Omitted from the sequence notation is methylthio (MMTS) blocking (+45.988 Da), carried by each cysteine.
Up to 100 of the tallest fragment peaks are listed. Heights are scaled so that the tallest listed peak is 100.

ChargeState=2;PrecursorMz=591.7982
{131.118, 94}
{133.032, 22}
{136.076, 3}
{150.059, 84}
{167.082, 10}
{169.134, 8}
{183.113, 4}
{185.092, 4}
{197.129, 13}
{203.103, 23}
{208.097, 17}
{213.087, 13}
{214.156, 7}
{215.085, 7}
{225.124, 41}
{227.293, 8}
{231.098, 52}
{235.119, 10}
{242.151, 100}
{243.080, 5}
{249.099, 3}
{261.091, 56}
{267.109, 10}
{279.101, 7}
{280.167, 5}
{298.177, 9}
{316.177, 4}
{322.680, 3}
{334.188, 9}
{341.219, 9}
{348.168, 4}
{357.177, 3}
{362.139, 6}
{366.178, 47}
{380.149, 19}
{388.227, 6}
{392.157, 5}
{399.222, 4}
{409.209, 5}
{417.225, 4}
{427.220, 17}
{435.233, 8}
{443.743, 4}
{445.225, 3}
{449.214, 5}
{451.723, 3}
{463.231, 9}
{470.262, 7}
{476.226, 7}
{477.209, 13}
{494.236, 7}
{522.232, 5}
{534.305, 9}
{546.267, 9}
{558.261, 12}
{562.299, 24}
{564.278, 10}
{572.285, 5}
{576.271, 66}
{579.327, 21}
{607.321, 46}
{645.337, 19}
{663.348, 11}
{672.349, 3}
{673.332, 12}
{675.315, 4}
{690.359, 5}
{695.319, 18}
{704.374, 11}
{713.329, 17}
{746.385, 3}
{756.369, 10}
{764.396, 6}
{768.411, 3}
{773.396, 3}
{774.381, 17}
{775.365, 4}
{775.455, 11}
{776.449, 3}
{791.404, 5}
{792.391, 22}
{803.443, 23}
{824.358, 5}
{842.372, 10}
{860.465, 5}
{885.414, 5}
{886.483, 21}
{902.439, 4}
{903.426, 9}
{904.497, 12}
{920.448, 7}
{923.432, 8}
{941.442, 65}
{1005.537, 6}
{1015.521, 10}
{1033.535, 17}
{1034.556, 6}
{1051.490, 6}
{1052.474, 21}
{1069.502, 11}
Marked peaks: 242.151 [b2] | 150.059 [y1] | 576.271 [y5] | 941.442 [y8] | 261.091 [y2-H2O] | 231.098 [TE internal] | 366.178 [VEH internal] | 607.321 [b5] | 225.124 [b2-NH3] | 203.103 [TE-CO internal] | 803.443 [b7] | 1052.474 [y9-NH3] | 886.483 [b8-H2O] | 579.327 [a5] | 380.149 [y3] | 695.319 [y6-H2O] | 427.220 [PVTE internal] | 1033.535 [b9] | 713.329 [y6] | 197.129 [PV internal] | 213.087 [TE-H2O internal] | 904.497 [b8] | 558.261 [y5-H2O] | 1069.502 [y9] | 704.374 [b6] | 267.109 [EH internal] | 1015.521 [b9-H2O] | 235.119 [HP internal] | 842.372 [y7] | 298.177 [PVT internal] | 341.219 [b3] | 334.188 [HPV internal] | 463.231 [VEHP internal] | 169.134 [PV-CO internal] | 923.432 [y8-H2O] | 435.233 [HPVT internal] | 494.236 [QVEH internal] | 214.156 [a2] | 470.262 [b4] | 279.101 [y2] | 362.139 [y3-H2O] | 1005.537 [a9] | 1051.490 [y9-H2O] | 280.167 [PVT-H2O internal] | 824.358 [y7-H2O] | 443.743 [b8-H2O++] | 348.168 [y6-H2O++] | 357.177 [QVE internal] | 249.099 [EH-H2O internal]
Proposed peptide: LQVEHPVTEM
Estimated confidence: 45%
Runners-up: IQVEHPVTEM - 45%
Leucine and isoleucine cannot be told apart here.
Observed mass: 1181.582 Da

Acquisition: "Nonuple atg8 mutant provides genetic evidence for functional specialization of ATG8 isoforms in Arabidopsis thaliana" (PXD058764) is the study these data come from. The sample was taken from Arabidopsis thaliana. Experimental condition: strain: Col-0; material: seedlings, 7-day-old; extract: streptavidin pull-down of biotinylated proteins, on-bead trypsin digest. Protease: trypsin. Fragmentation: HCD; instrument: Orbitrap Exploris 480.